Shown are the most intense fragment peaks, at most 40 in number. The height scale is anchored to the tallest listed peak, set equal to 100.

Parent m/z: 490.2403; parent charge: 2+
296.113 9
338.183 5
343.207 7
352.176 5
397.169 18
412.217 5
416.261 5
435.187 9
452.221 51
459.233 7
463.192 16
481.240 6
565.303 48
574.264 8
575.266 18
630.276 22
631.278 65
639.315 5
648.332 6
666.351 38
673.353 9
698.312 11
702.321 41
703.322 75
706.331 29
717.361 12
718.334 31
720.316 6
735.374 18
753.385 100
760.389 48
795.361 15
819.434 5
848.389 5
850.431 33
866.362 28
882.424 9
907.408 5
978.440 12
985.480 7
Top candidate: EPSTINYR - near certain, 99%
Modifications: none
Chemical formula: C42H66N12O15
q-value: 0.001
Protein's organism: Periconia digitata
Observed mass: 978.466 Da
Residues whose order the peaks leave open: Y7-R8
Ion assignments:
m/z 753.39: y6
m/z 452.22: y3
m/z 565.30: y4
m/z 666.35: y5
m/z 850.43: y7
m/z 735.37: y6-H2O
m/z 397.17: b4-H2O
m/z 435.19: y3-NH3
m/z 648.33: y5-H2O
m/z 481.24: prec-H2O++
m/z 338.18: y2

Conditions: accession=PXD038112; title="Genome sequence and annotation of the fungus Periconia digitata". In terms of species, the sample is from Periconia digitata. The sample: strain: Y3 (CNCM I-4278); material: mycelium. Cleaved with trypsin. Acquisition instrument: timsTOF Pro.